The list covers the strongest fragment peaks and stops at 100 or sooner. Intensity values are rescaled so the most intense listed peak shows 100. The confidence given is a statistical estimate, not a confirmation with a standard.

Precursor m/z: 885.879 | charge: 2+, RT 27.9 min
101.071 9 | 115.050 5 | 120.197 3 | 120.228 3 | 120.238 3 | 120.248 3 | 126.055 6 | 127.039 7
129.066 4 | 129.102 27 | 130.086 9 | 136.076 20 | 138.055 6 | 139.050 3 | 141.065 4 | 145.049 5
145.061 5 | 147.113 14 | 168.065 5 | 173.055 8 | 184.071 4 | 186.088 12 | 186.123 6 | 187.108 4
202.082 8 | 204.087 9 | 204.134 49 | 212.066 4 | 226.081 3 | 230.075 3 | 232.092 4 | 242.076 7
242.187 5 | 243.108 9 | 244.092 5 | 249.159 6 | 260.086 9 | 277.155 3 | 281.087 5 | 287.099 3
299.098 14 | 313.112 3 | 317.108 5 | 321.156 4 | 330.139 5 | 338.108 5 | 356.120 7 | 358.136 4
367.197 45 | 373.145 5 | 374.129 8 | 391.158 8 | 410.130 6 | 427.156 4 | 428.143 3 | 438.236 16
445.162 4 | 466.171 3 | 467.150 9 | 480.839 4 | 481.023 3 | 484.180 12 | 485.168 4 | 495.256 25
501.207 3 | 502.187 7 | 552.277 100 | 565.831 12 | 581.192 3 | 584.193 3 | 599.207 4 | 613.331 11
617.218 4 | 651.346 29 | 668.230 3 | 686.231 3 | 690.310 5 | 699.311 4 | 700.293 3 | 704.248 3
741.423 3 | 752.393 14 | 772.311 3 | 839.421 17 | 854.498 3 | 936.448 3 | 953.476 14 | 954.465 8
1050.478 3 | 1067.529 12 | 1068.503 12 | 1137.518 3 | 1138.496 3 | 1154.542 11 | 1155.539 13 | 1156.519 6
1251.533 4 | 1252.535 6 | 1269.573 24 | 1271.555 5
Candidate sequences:
#1 DGSGGQN(deam)SNNSTVGGAYGK [uncertain, 60%]
#2 DGSGGQNSN(deam)NSTVGGAYGK [outside chance, 25%]
#3 DGSGGQNSNN(deam)STVGGAYGK [outside chance, 10%]
Neutral mass: 1769.743 Da
Identified fragments, taking the likeliest candidate: {"y1": 147.113, "y2": 204.134, "y3": 367.197, "y4": 438.236, "y5": 495.256, "y6": 552.277, "y7": 651.346, "y8": 752.393, "y9": 839.421, "y10": 953.476, "y12": 1154.542, "y13": 1269.573, "y14++": 699.311, "b2": 173.055, "b3": 260.086, "b4": 317.108, "b5": 374.129, "b6": 502.187, "b7": 617.218, "b8": 704.248, "y1-H2O": 129.102, "y1-NH3": 130.086, "y2-H2O": 186.123, "y2-NH3": 187.108, "y10-NH3": 936.448, "y11-NH3": 1050.478, "y12-NH3": 1137.518, "y13-NH3": 1252.535, "y14-H2O++": 690.310, "b3-H2O": 242.076, "b4-H2O": 299.098, "b5-H2O": 356.120, "b6-H2O": 484.180, "b6-NH3": 485.168, "b7-H2O": 599.207, "b8-H2O": 686.231, "a2": 145.061, "a3": 232.092, "internal-GG": 115.050, "internal-GA": 129.066, "internal-SN-H2O": 184.071, "internal-GQ": 186.088, "internal-SN": 202.082, "internal-GGQ": 243.108, "internal-QN(deam)": 244.092, "internal-SGGQ": 330.139, "internal-GGQN(deam)": 358.136, "immonium Q": 101.071, "immonium Y": 136.076, "y12 isotope": 1155.539}

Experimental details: The sample originates from Drosophila melanogaster. Proteins were cut into peptides with trypsin. Acquired on Q Exactive with HCD.